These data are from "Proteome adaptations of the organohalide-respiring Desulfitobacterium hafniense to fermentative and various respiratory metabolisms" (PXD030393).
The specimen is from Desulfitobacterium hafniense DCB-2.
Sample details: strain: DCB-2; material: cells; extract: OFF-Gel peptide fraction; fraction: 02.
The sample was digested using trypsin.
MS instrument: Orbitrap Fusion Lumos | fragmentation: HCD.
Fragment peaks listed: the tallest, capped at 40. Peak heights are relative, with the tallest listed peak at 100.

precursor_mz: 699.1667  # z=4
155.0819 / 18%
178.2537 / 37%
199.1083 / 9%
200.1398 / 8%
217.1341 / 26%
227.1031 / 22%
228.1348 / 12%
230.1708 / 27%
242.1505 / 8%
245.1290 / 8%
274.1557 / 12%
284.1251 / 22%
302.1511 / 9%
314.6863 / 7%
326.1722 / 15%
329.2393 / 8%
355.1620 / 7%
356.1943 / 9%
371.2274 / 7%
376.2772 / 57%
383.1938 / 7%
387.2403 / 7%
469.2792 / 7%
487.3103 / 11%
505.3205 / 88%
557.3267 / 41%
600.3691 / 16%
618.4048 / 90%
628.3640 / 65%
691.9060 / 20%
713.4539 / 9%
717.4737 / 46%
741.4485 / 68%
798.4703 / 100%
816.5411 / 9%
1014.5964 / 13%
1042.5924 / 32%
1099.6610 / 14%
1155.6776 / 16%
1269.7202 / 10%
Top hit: [TMT6plex]-VNNALGPFINLQLAGPEVVLEK[TMT6plex] [confident]
Mods: a TMT 6/10/11-plex tag on the N-terminus and a TMT 6/10/11-plex tag on K22
Formula: C123[13C]8H215N29[15N]2O35
Monoisotopic mass: 2792.6206 Da
Precursor error: +6.1 ppm
Explained intensity: 91%
Bond coverage: 14 of 21
Source protein: Proline--tRNA ligase (proS, B8FR28)
Residues: 306-327
Organism: Desulfitobacterium hafniense
Precursor neutral mass: 2792.638 Da
Residues the ladder does not order: P7-F8, L11-A14, G15-E17
Interpreted peaks:
155.0819 / 18% GP internal
178.2537 / 37% ?
199.1083 / 9% PE-CO internal
200.1398 / 8% IN-CO internal
217.1341 / 26% PF-CO internal
227.1031 / 22% PE internal
228.1348 / 12% IN internal
230.1708 / 27% tag ion
242.1505 / 8% LQ internal
245.1290 / 8% PF internal
274.1557 / 12% ?
284.1251 / 22% GPE internal
302.1511 / 9% GPF internal
314.6863 / 7% ?
326.1722 / 15% PEV internal
329.2393 / 8% b1
355.1620 / 7% AGPE internal
356.1943 / 9% NLQ internal
371.2274 / 7% ?
376.2772 / 57% y1
383.1938 / 7% GPEV internal
387.2403 / 7% ?
469.2792 / 7% INLQ internal
487.3103 / 11% y2-H2O
505.3205 / 88% y2
557.3267 / 41% b3
600.3691 / 16% a4
618.4048 / 90% y3
628.3640 / 65% b4
691.9060 / 20% ?
713.4539 / 9% a5
717.4737 / 46% y4
741.4485 / 68% b5
798.4703 / 100% b6
816.5411 / 9% y5
1014.5964 / 13% a8
1042.5924 / 32% b8
1099.6610 / 14% y8
1155.6776 / 16% b9
1269.7202 / 10% b10